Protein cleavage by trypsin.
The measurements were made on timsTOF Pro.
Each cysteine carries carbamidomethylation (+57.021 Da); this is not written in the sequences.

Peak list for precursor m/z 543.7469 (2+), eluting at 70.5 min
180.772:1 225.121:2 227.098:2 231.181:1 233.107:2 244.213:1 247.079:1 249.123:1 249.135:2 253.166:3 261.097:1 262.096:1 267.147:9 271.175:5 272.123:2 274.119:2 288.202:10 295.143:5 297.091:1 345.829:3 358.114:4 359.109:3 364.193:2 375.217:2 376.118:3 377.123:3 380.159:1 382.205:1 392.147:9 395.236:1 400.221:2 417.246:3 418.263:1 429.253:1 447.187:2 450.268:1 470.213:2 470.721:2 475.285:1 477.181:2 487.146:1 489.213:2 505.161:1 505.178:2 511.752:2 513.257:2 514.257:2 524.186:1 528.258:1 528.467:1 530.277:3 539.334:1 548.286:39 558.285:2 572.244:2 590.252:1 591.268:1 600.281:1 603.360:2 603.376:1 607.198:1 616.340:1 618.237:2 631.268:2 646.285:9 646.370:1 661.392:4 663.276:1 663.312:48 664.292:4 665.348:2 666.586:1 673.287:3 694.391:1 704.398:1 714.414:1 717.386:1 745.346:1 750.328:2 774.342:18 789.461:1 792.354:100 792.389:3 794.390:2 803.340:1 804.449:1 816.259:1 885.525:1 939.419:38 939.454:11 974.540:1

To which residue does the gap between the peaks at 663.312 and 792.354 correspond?
Observed 129.042, residue mass 129.043, matched to glutamate (E).

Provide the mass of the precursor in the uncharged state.
First m/z − 1.00728, then × 2: 1085.479 Da.

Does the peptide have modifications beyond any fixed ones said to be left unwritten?
No, there is none to report.

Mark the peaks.
267.147 = a2+, 271.175 = y2-NH3+, 288.202 = y2+, 295.143 = b2+, 376.118 = int EDM, 392.147 = int FED, 400.221 = y3-NH3+, 417.246 = y3+, 470.213 = y7++, 505.161 = int EDME, 530.277 = y4-H2O+, 548.286 = y4+, 646.285 = y5-NH3+, 663.312 = y5+, 774.342 = y6-H2O+, 792.354 = y6+, 939.419 = y7+

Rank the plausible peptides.
FFEDMELR
Posterior probability: 99%

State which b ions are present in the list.
b2.